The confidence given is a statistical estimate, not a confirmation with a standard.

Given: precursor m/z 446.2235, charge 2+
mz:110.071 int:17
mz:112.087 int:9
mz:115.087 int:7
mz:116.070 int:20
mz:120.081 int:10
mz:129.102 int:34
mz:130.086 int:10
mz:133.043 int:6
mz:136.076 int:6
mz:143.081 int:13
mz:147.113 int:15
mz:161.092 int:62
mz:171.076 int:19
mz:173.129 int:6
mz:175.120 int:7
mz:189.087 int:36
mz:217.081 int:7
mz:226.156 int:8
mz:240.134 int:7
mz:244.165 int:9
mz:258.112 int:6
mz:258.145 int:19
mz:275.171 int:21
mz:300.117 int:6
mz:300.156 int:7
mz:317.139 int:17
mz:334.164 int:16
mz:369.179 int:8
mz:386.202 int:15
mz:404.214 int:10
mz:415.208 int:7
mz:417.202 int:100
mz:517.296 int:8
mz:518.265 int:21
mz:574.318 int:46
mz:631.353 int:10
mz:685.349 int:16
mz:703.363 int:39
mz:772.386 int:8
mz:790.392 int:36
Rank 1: TSEGLEQK (99%)
Molecular formula: C36H62N10O16 | Theoretical neutral mass: 890.4345 Da | From protein: Band 4.1-like protein 3 (Epb41l3, Q9WV92) | Position in protein: 778-785 | Taxon: Mus musculus | Order not fixed by the main ion series: none
Fragment matches: y(1)-H2O 129.102; y(1)-NH3 130.086; y(1) 147.113; a(2) 161.092; b(2)-H2O 171.076; b(2) 189.087; internal-SE 217.081; y(2)-NH3 258.145; y(2) 275.171; b(3)-H2O 300.117; internal-EGL 300.156; y(3)-H2O 386.202; y(3) 404.214; y(4) 517.296; y(5) 574.318; y(6)-H2O 685.349; y(6) 703.363; y(7)-H2O 772.386; y(7) 790.392

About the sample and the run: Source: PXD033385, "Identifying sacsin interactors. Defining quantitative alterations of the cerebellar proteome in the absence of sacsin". Organisms in this study: Homo sapiens and Mus musculus. The sample: strain: C57BL/6; material: cerebellum; genotype: Sacs knockout; extract: whole tissue lysate (8 M urea); method: Orbitrap Exploris 480. enzyme=trypsin. MS2 fragmentation method: HCD.